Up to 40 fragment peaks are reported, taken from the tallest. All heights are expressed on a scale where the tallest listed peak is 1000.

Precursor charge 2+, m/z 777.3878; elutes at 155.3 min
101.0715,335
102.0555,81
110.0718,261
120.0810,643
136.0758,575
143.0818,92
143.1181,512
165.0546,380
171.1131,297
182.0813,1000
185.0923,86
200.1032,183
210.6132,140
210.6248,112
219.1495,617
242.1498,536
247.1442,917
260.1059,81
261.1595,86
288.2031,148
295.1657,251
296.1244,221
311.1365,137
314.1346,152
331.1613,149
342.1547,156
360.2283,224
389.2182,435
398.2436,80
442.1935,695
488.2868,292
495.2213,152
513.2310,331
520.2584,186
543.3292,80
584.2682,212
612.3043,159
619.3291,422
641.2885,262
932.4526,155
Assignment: VFLQMPSEQAAGLY 0.99
PTMs: none
Theoretical neutral mass: 1552.7596 Da
Precursor mass error: +1.0 ppm
Bonds covered: 7 of 13
Source protein: Collagen alpha-1(VIII) chain (COL8A1, P27658)
Protein positions: 714-727
Organism: Homo sapiens
Measured neutral mass: 1552.761 Da
Termini: one end was not made by the enzyme
Order not shown by the fragments: V1-F2, P6-E8, Q9-G12
Fragment assignments:
101.0715	immonium Q
102.0555	immonium E
120.0810	immonium F
136.0758	immonium Y
143.0818	int(AA)
143.1181	int(GL-CO)
171.1131	int(GL)
182.0813	y1
185.0923	int(PS)
200.1032	int(QA)
219.1495	a2
242.1498	int(LQ)
247.1442	b2
260.1059	int(QM)
261.1595	int(FL)
295.1657	y2
296.1244	int(PSE-H2O)
314.1346	int(PSE)
360.2283	b3
389.2182	int(FLQ)
442.1935	int(PSEQ)
488.2868	b4
513.2310	int(PSEQA)
520.2584	int(FLQM)
584.2682	int(PSEQAA)
619.3291	b5
932.4526	b8

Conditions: Material from Homo sapiens was analysed. Sample conditions: material: brain microvessels; extract: tryptic peptides (FASP). Digestion protease: trypsin. Acquisition: HCD on Q Exactive HF.